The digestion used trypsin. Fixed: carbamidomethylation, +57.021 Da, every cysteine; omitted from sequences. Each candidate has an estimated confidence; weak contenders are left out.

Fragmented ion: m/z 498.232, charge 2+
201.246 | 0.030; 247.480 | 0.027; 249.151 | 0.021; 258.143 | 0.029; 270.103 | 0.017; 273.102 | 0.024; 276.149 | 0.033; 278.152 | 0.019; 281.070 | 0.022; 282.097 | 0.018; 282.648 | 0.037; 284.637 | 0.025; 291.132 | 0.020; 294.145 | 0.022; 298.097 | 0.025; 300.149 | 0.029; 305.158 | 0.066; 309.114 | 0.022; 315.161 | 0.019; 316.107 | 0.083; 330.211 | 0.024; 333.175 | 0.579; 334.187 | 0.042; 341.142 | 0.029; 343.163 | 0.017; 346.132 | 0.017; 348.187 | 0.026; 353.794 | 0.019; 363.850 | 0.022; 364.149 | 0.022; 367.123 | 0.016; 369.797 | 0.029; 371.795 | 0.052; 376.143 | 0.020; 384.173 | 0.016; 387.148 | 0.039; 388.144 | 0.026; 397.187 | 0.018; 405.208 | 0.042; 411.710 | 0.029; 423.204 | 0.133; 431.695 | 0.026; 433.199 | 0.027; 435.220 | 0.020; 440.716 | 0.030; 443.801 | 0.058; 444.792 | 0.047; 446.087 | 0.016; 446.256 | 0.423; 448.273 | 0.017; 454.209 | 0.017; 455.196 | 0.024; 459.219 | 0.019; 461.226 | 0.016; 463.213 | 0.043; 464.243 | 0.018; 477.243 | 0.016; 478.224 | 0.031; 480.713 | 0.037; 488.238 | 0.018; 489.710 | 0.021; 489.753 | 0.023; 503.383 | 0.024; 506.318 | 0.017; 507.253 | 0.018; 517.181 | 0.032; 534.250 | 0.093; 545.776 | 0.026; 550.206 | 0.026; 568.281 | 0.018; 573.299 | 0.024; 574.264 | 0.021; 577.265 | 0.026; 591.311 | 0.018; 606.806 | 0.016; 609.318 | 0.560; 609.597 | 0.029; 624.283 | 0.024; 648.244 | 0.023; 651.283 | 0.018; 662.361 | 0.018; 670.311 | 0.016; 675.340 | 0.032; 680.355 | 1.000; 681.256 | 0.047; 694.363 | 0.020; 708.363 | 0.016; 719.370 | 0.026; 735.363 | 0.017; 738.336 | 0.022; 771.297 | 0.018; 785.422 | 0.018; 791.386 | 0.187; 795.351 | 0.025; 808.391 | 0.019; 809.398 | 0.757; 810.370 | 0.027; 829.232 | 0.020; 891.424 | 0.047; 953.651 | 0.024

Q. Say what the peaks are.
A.
y2 276.15
y3 333.18
y4 446.26
y5 609.32
y5²⁺ 305.16
y6 680.36
y7 809.40
y7²⁺ 405.21
y8²⁺ 440.72
b3 316.11
b4 387.15
b5 550.21
y2-H2O 258.14
y3-H2O 315.16
y5-H2O 591.31
y7-H2O 791.39
b3-H2O 298.10
int. AYL 348.19
int. EAY 364.15
int. YLGE 463.21

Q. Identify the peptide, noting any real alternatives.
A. DAEAYLGEK
Estimated probability: 0.99

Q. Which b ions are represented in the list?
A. b3, b4 and b5.

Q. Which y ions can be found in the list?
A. y2, y3, y4, y5, y6, y7 and y8.

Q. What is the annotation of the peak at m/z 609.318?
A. m/z 609.318 = y5; the last 5 residues (YLGEK), charge 1+.